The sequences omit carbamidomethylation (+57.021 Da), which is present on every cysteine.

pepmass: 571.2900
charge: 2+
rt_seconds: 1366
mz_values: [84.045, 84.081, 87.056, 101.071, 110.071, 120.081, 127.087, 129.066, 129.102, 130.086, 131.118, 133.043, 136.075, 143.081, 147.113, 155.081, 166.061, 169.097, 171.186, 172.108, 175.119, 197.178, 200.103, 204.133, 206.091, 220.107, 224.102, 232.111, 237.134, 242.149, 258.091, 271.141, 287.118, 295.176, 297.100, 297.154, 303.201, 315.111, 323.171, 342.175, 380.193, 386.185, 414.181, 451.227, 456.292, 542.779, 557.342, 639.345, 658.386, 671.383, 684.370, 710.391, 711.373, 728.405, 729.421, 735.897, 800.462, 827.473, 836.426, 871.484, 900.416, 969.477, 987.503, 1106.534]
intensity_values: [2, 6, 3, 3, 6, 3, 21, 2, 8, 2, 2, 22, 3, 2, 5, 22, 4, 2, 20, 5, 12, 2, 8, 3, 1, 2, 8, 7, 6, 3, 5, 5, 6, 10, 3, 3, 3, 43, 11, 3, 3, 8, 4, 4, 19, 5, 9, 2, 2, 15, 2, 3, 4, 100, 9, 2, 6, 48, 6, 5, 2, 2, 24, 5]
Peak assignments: 87.056 imm. N, 127.087 a2, 133.043 imm. C(cam), 155.081 b2, 169.097 internal-PA, 175.119 y1, 258.091 internal-PC, 287.118 a3, 297.100 b3-H2O, 315.111 b3, 386.185 a4, 414.181 b4, 456.292 y4, 542.779 y10 2+, 557.342 y5, 671.383 y6, 710.391 y7-H2O, 711.373 y7-NH3, 728.405 y7, 827.473 y8, 987.503 y9
Suggested sequence: GPCVGNTPAIR, 90%
PTMs: only the fixed ones | Precursor error: -4.8 ppm | Matched intensity: 65% | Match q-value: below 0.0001 | Protein: Beta-glucosidase cel3A (SMACR_05638, A0A8S8ZIP8) | Position in protein: 65-75 | Organism: Sordaria macrospora | Observed mass: 1140.565 Da
Probably mixed in: GAAAAAAANAVVGK [z=2] - 129.066 b2, 147.113 y1, 200.103 b3, 204.133 y2, 271.141 b4, 303.201 y3, 342.175 b5, 658.386 y7, 729.421 y8, 800.462 y9

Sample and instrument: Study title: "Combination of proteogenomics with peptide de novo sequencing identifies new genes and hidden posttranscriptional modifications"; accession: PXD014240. Organism(s): Sordaria macrospora. Conditions of this sample: strain: R19027 (wild type); genotype: wild type; genome: PRJNA391581; material: mycelium; time: 7 days; medium: BMM liquid medium; method: trypsin digestion, pH 8. Digest: trypsin.